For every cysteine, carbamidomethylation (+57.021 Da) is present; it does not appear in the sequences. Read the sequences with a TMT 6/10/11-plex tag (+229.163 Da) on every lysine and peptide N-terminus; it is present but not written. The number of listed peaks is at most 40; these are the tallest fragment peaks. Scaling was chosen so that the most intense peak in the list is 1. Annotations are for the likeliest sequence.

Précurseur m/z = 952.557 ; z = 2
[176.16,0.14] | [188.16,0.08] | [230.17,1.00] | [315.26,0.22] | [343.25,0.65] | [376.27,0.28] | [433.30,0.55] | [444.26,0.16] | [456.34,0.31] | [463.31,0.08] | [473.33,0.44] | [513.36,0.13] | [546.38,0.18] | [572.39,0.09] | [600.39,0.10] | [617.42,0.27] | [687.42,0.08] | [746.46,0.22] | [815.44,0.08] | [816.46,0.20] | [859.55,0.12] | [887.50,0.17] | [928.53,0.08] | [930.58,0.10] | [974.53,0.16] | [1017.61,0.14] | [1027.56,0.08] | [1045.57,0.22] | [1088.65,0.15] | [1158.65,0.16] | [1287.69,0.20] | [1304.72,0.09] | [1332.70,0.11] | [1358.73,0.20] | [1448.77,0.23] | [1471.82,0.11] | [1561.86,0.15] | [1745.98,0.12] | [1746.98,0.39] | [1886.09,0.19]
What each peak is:
376.27: y1
433.30: y2
546.38: y3
617.42: y4
746.46: y5
859.55: y6
930.58: y7
1017.61: y8
1088.65: y9
1304.72: y11
1448.77: y13
1561.86: y14
343.25: b1
456.34: b2
513.36: b3
600.39: b4
687.42: b5
816.46: b6
887.50: b7
974.53: b8
1045.57: b9
1158.65: b10
1287.69: b11
1358.73: b12
1471.82: b13
1027.56: b9-H2O
315.26: a1
572.39: a4
230.17: cleaved tag
Assignment: LIGSSEASAIEAIGK [near certain]
Calculated mass: 1903.1032 Da; Share of listed intensity explained: 78%; Cleavages seen: 14 of 14; Organism: Nematostella vectensis

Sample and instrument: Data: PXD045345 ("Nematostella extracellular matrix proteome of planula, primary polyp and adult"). Derived from Nematostella vectensis. Conditions of this sample: material: decellularized mesoglea (extracellular matrix). Enzyme: trypsin. What were the spectra measured on? Q Exactive.